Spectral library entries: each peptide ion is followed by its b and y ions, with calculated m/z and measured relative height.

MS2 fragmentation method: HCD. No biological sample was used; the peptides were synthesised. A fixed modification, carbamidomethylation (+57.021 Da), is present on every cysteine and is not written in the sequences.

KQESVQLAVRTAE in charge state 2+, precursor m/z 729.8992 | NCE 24
148.06	4	y(1)
257.16	24	b(2)
320.15	2	y(3)
386.20	30	b(3)
473.24	17	b(4)
476.25	52	y(4)
570.33	28	b(10)^2
572.30	33	b(5)
575.31	35	y(5)
620.85	26	b(11)^2
646.35	65	y(6)
656.37	100	b(12)^2
665.85	52	y(12)^2
700.36	20	b(6)
759.44	48	y(7)
813.45	28	b(7)
884.48	15	b(8)
887.49	67	y(8)
983.55	22	b(9)
986.56	22	y(9)
1073.59	48	y(10)
1202.64	72	y(11)
1330.70	30	y(12)

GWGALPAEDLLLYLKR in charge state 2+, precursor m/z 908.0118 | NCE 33
175.12	5	y(1)
244.11	10	b(2)
301.13	30	b(3)
303.21	2	y(2)
372.17	33	b(4)
416.30	4	y(3)
485.25	14	b(5)
579.36	7	y(4)
581.85	1	y(9)^2
582.30	3	b(6)
617.36	2	y(10)^2
665.89	36	y(11)^2
692.45	6	y(5)
722.43	9	y(12)^2
786.46	2	y(14)^2
805.53	5	y(6)
918.61	8	y(7)
1033.64	6	y(8)
1162.68	5	y(9)
1233.72	6	y(10)
1330.77	100	y(11)
1443.86	7	y(12)
1571.92	3	y(14)

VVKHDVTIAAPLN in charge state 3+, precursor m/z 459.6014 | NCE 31
133.06	100	y(1)
199.14	4	b(2)
246.14	4	y(2)
343.20	6	y(3)
390.22	4	b(7)^2
446.77	6	b(8)^2
482.28	22	b(9)^2
517.80	30	b(10)^2
566.33	10	b(11)^2
579.32	2	b(5)
678.39	2	b(6)
779.44	4	b(7)
892.53	2	b(8)
963.56	5	b(9)
1034.60	15	b(10)

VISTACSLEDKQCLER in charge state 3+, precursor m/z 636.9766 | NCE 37
175.12	51	y(1)
213.16	58	b(2)
300.19	7	b(3)
304.16	15	y(2)
417.25	19	y(3)
474.73	4	y(7)^2
539.25	8	y(8)^2
577.28	44	y(4)
595.80	13	y(9)^2
639.31	30	y(10)^2
705.33	56	y(5)
719.34	62	b(7)
754.85	43	y(12)^2
803.38	7	b(14)^2
805.37	23	y(13)^2
833.43	95	y(6)
848.89	66	y(14)^2
905.43	5	y(15)^2
948.46	87	y(7)
1077.50	100	y(8)
1190.58	48	y(9)
1277.62	80	y(10)
1437.65	27	y(11)
1508.68	12	y(12)

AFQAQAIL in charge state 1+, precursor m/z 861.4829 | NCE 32
219.11	26	b(2)
245.19	5	y(2)
316.22	1	y(3)
347.17	100	b(3)
418.21	67	b(4)
444.28	3	y(4)
546.27	24	b(5)
617.30	61	b(6)
730.39	7	b(7)

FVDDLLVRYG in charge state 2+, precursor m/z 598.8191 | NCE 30
239.10	4	y(2)
247.14	30	b(2)
362.17	8	b(3)
395.20	18	y(3)
477.20	9	b(4)
479.77	1	b(8)^2
494.27	25	y(4)
590.28	4	b(5)
607.36	35	y(5)
703.37	2	b(6)
720.44	21	y(6)
835.47	21	y(7)
950.49	100	y(8)
958.54	3	b(8)
1049.56	8	y(9)

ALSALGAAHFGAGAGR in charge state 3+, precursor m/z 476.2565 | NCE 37
175.12	11	y(1)
185.13	35	b(2)
232.14	3	y(2)
272.16	13	b(3)
303.18	1	y(3)
360.20	8	y(4)
386.70	34	y(8)^2
422.21	6	y(9)^2
431.24	7	y(5)
457.73	8	y(10)^2
486.24	23	y(11)^2
488.26	69	y(6)
542.79	15	y(12)^2
578.30	6	y(13)^2
621.82	5	y(14)^2
635.33	100	y(7)
772.38	41	y(8)
843.42	21	y(9)
914.46	7	y(10)
971.48	31	y(11)
1084.56	4	y(12)

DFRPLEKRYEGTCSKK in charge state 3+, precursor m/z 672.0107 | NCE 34
147.11	100	y(1)
263.10	13	b(2)
275.21	21	y(2)
362.24	6	y(3)
419.20	28	b(3)
521.79	4	b(8)^2
623.32	13	y(5)
628.82	43	y(10)^2
667.85	19	b(10)^2
696.36	6	b(11)^2
746.88	17	b(12)^2
758.38	36	b(6)
798.41	26	y(13)^2
809.38	9	y(7)
826.90	13	b(13)^2
870.41	23	b(14)^2
886.48	15	b(7)
934.46	51	b(15)^2

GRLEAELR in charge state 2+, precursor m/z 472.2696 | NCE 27
175.12	21	y(1)
214.13	7	b(2)
288.20	100	y(2)
365.71	1	y(6)^2
417.25	2	y(3)
456.26	10	b(4)
488.28	15	y(4)
527.29	5	b(5)
617.33	10	y(5)
656.34	93	b(6)
730.41	21	y(6)
769.42	14	b(7)

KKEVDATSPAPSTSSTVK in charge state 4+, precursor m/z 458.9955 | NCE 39
129.10	100	b(2)^2
147.11	26	y(1)
246.18	10	y(2)
257.20	4	b(2)
258.14	4	b(7)^3
347.23	7	y(3)
386.71	4	b(7)^2
403.72	20	y(8)^2
430.23	15	b(8)^2
434.26	9	y(4)
478.76	3	b(9)^2
485.31	3	b(4)
514.27	3	b(10)^2
521.29	12	y(5)
600.34	5	b(5)
622.34	15	y(6)
671.37	5	b(6)
709.37	25	y(7)
772.42	4	b(7)
806.43	17	y(8)
859.45	8	b(8)

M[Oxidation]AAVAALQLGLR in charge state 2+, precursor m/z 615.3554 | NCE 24
175.12	8	y(1)
219.08	84	b(2)
288.20	8	y(2)
290.12	69	b(3)
345.22	19	y(3)
389.19	64	b(4)
458.31	14	y(4)
460.22	25	b(5)
506.32	2	y(10)^2
531.26	14	b(6)
586.37	22	y(5)
644.34	9	b(7)
699.45	27	y(6)
770.49	42	y(7)
772.40	5	b(8)
841.53	100	y(8)
885.49	5	b(9)
940.59	55	y(9)
942.51	3	b(10)
1011.63	27	y(10)
1082.67	3	y(11)

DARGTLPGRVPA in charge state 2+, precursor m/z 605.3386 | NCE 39
187.07	9	b(2)
187.11	77	y(2)
286.18	4	y(3)
298.68	3	y(6)^2
343.17	11	b(3)
400.19	1	b(4)
405.75	7	y(8)^2
442.28	1	y(4)
462.75	56	b(9)^2
499.30	10	y(5)
501.24	5	b(5)
512.31	23	y(10)^2
547.83	100	y(11)^2
560.81	2	b(11)^2
596.35	50	y(6)
614.33	30	b(6)
709.44	11	y(7)
768.40	6	b(8)
810.48	7	y(8)
867.50	30	y(9)

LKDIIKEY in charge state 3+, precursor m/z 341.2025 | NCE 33
182.08	37	y(1)
242.19	80	b(2)
311.12	6	y(2)
357.21	100	b(3)
439.22	83	y(3)
470.30	33	b(4)
552.30	10	y(4)
780.41	4	y(6)

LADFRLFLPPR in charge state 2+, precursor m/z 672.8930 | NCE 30
175.12	6	y(1)
369.22	9	y(3)
449.78	1	y(7)^2
482.31	3	y(4)
523.32	100	y(8)^2
580.83	4	y(9)^2
603.32	3	b(5)
629.38	3	y(5)
742.46	5	y(6)
863.48	3	b(7)
976.56	11	b(8)
1170.67	1	b(10)